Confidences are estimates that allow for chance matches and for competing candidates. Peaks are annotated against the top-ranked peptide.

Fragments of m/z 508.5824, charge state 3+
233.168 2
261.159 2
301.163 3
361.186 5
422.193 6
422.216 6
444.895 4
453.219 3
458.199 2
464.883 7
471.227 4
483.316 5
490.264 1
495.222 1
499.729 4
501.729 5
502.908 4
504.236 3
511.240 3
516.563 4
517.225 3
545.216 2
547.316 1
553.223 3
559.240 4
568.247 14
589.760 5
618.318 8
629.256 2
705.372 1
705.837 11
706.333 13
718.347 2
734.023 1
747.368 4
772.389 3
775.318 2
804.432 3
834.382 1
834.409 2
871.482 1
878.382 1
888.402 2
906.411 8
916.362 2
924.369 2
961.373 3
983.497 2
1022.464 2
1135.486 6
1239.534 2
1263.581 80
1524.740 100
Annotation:
* 361.186 = y3
* 618.318 = y5
* 747.368 = y6
* 834.382 = y7
* 453.219 = y8++
* 1135.486 = y10
* 568.247 = y10++
* 1263.581 = y11
* 705.837 = y12++
* 261.159 = b2
* 906.411 = b8
* 501.729 = y9-H2O++
* 559.240 = y10-H2O++
* 888.402 = b8-H2O
* 233.168 = a2
* 502.908 = parent-NH3+++
* 706.333 = y12++ M+1
Best candidate: IFKDDASEEKGER
Confidence in the match: very strong, 99%
PTMs: none; Elemental formula: C64H102N18O25; Calculated mass: 1522.7264 Da; Error: -0.6 ppm; Share of listed intensity explained: 46%; Cleavages seen: 8 of 12; Organism: Arabidopsis thaliana

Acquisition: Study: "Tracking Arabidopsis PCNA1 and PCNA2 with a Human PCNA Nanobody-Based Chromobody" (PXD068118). Species: Arabidopsis thaliana. Conditions of this sample: material: flower buds; treatment: pull-down with RFP-Trap; extract: formaldehyde cross-linked RFP-Trap immunoprecipitate. Protease for the digest: trypsin. The data come from timsTOF Pro 2.